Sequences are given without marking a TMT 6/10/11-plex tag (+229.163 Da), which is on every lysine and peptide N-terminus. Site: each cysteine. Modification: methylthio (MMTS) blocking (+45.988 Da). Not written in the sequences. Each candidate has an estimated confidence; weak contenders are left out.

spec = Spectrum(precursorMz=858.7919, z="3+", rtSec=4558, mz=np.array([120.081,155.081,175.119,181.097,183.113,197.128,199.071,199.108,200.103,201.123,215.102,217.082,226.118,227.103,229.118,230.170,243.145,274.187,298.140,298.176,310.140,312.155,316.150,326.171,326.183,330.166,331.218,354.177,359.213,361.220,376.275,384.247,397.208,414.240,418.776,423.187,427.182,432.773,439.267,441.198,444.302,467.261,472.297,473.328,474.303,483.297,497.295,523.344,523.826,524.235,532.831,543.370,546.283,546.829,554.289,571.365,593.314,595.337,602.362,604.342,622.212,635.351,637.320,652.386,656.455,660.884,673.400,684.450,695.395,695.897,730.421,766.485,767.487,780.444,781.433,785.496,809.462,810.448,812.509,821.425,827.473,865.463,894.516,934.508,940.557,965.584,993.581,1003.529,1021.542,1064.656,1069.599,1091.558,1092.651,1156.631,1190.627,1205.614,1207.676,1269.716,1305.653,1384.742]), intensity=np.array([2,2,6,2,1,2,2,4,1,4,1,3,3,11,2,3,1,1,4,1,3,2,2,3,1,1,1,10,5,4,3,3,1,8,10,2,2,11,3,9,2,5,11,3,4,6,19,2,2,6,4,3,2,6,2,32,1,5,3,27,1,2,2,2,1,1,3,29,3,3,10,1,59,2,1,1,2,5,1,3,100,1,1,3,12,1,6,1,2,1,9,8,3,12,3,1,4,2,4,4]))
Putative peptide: ELVIT[Phospho]PEVDLSEIPGAQISVR 99%
PTMs: phosphorylation on T5
Formula: C108[13C]4H190N26[15N]O39P
Calculated mass: 2573.3556 Da
Mass error: -0.7 ppm
Intensity explained: 73%
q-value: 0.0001
Precursor neutral mass: 2573.354 Da
Fragment ions:
175.119 → y1
274.187 → y2
361.220 → y3
474.303 → y4
602.362 → y5
673.400 → y6
730.421 → y7
827.473 → y8
414.240 → y8(2+)
940.557 → y9
1069.599 → y10
1156.631 → y11
1269.716 → y12
1384.742 → y13
359.213 → b1
472.297 → b2
571.365 → b3
684.450 → b4
865.463 → b5
1091.558 → b7
1190.627 → b8
1305.653 → b9
809.462 → y8-H2O
810.448 → y8-NH3
767.487 → b5-H3PO4
993.581 → b7-H3PO4
1092.651 → b8-H3PO4
1207.676 → b9-H3PO4
331.218 → a1
444.302 → a2
543.370 → a3
656.455 → a4
155.081 → int PG
183.113 → int LS-H2O
199.071 → int SE-H2O
199.108 → int PE-CO
200.103 → int AQ
201.123 → int LS
215.102 → int VD
217.082 → int SE
226.118 → int PGA
227.103 → int PE
229.118 → int EV
298.140 → int DLS-H2O
312.155 → int LSE-H2O
316.150 → int DLS
326.171 → int PEV
330.166 → int LSE
354.177 → int PGAQ
397.208 → int EIPG
441.198 → int PEVD
467.261 → int PGAQI
554.289 → int PGAQIS
230.170 → tag ion

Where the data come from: The sample under study is from Mus musculus. Conditions of this sample: strain: C57BL/6J; material: quadriceps muscle; extract: TiO2 phosphopeptide enrichment (acetyl-lysine flow-through); sex: male; mixed groups: young, aged, aged + Corylin, pooled reference. Digestion of the proteins employed trypsin. The instrument used was Orbitrap Fusion Lumos.